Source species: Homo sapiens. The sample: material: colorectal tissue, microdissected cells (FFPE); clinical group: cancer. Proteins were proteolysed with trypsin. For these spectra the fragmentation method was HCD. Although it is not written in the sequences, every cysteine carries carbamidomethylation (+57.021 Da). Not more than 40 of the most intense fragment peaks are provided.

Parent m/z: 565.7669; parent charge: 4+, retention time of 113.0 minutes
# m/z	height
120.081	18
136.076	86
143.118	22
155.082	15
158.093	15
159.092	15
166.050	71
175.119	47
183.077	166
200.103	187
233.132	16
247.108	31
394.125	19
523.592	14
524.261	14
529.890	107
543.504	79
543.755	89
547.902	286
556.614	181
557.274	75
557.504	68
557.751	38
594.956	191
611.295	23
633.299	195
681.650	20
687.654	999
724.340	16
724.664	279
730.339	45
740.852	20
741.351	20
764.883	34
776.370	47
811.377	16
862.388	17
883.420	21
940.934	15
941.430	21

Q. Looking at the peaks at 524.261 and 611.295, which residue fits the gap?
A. The interval measures 87.034 and matches serine (S), residue mass 87.032.

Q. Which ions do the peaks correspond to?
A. 175.119 y1; 524.261 y3; 611.295 y4; 811.377 y6; 523.592 y13^3; 556.614 y14^3; 594.956 y15^3; 633.299 y16^3; 687.654 y17^3; 730.339 y18^3; 200.103 b2; 158.093 y1-NH3; 740.852 y12-NH3^2; 776.370 y13-NH3^2; 883.420 y15-NH3^2; 940.934 y16-NH3^2; 183.077 b2-NH3; 394.125 int(YDD); 136.076 immonium Y; 159.092 immonium W; 741.351 y12-NH3^2+i; 941.430 y16-NH3^2+i

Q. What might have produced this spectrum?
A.
  AQYDDVASRSRAEAESWYR (confident, 99%)

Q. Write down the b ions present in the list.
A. b2.

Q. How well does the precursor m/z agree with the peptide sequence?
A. Error in ppm: +3.5 (calculated m/z 565.7649).